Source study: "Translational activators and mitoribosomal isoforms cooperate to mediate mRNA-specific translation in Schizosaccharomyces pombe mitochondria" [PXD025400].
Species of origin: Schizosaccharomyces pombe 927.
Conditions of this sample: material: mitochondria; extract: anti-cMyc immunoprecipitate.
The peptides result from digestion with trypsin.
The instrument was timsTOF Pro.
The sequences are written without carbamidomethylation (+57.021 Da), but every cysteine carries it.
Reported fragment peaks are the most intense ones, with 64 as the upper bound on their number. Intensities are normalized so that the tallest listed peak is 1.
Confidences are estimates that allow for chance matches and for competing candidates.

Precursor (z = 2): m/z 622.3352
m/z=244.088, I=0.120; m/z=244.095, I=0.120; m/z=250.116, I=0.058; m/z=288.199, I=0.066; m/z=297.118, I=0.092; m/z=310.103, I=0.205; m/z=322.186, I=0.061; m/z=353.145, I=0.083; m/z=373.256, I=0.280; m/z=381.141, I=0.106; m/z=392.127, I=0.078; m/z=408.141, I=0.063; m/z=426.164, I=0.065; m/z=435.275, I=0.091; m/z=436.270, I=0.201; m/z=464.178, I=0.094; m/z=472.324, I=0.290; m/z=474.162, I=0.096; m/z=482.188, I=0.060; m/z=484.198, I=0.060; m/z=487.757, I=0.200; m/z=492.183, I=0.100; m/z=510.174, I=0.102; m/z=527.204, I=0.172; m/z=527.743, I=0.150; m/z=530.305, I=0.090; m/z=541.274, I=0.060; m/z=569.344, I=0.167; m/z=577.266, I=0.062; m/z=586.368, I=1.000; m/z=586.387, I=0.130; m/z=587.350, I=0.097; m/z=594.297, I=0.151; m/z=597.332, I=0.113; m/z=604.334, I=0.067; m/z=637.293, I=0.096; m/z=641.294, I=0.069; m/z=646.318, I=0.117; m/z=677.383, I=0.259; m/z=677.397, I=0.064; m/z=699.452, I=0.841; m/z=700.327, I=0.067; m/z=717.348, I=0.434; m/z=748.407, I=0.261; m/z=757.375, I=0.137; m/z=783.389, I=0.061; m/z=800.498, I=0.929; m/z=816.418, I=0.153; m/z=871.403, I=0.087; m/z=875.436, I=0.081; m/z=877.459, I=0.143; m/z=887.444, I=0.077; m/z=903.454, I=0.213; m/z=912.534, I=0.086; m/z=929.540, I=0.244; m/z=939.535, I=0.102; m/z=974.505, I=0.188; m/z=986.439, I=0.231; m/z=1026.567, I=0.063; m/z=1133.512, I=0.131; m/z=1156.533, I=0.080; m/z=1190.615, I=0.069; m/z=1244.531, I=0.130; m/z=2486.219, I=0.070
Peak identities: {"373.256": "y3 +VVR", "472.324": "y4 +V", "586.368": "y5 +N", "699.452": "y6 +I", "800.498": "y7 +T", "929.540": "y8 +E", "569.344": "y5-17", "297.118": "b3-18", "426.164": "b4-18", "527.204": "b5-18", "244.095": "internal NE"}
Possible peptides:
1) EANETINVVVR, confident, 99%
Mods: none | Elemental formula: C52H90N16O19 | Explained intensity: 40% | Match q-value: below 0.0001 | From protein: Triosephosphate isomerase (tpi1, P07669) | Species: Schizosaccharomyces pombe